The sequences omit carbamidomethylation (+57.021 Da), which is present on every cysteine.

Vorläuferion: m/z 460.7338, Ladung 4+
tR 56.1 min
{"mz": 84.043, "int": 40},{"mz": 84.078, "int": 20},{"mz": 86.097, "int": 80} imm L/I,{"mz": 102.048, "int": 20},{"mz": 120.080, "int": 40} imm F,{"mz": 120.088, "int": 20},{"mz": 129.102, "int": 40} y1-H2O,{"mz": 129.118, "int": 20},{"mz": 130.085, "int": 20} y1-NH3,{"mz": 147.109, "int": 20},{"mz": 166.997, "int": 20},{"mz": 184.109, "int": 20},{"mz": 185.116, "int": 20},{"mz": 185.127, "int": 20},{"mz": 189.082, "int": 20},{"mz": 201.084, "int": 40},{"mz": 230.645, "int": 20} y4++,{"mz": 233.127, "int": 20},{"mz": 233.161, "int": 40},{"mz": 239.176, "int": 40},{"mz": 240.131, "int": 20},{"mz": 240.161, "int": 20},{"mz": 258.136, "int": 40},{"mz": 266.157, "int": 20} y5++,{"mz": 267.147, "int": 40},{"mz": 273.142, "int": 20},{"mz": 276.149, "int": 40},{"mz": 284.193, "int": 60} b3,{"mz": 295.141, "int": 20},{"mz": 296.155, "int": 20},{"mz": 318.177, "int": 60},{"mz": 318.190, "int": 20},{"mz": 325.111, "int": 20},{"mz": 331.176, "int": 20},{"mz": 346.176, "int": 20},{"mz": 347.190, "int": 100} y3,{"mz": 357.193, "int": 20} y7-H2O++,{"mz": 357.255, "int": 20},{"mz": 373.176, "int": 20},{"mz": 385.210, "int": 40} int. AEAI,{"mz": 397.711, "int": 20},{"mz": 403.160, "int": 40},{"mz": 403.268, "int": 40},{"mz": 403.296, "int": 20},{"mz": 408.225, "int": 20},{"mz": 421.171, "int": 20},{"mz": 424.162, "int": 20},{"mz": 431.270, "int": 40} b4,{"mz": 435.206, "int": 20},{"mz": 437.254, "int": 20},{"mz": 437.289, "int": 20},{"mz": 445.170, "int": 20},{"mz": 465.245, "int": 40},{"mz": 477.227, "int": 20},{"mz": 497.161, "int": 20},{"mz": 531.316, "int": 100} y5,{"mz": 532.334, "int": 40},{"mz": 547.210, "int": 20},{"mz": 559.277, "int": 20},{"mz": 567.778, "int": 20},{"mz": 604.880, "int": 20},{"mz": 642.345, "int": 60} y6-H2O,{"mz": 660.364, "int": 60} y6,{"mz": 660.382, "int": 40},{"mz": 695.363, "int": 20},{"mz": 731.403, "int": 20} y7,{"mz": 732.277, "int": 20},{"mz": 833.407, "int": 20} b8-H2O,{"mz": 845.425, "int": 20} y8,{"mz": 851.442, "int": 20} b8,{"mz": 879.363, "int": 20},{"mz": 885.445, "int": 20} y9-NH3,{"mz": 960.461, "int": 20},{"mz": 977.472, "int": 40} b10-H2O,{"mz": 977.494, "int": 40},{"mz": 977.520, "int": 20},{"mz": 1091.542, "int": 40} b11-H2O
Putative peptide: IGIFFGTDSGNAEAIAEK, probability 99%
Modified residues: none
Precursor mass error: +0.6 ppm
Explained intensity: 38%
Backbone bonds with an ion: 9 of 17
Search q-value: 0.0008
Protein: Flavodoxin (fldA, O25776)
Location: 4-21
Protein's organism: Helicobacter pylori
Stretches of unproven order: I1-I3, F5-D8, S9-G10, A16-K18

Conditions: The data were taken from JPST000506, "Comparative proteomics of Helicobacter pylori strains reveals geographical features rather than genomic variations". Conditions of this sample: organism: Helicobacter pylori. Digestion was done with trypsin.